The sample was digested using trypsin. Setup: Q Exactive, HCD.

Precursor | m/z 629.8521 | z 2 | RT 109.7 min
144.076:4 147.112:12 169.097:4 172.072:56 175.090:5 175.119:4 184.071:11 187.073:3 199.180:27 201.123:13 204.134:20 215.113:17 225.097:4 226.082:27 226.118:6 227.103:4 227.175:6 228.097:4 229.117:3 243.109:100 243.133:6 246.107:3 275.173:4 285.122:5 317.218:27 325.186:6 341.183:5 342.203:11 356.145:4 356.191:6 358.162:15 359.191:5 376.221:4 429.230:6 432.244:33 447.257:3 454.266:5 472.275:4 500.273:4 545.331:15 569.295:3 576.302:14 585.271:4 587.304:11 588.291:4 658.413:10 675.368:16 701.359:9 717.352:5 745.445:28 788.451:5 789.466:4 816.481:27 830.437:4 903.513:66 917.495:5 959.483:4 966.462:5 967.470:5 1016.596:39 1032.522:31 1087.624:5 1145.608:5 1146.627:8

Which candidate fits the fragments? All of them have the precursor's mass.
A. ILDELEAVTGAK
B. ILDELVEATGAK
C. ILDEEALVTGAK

B; ILDELVEATGAK. b and y ions with a match: 10 for A, 12 for B and 9 for C.

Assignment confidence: probable
Marked peaks:
m/z 1032.522: y10
m/z 199.180: a2
m/z 675.368: y7
m/z 576.302: y6
m/z 201.123: y2-17
m/z 147.112: y1
m/z 342.203: b3
m/z 227.175: b2
m/z 917.495: y9
m/z 1145.608: y11
m/z 359.191: y4-17
m/z 788.451: y8
m/z 376.221: y4
m/z 275.173: y3
m/z 447.257: y5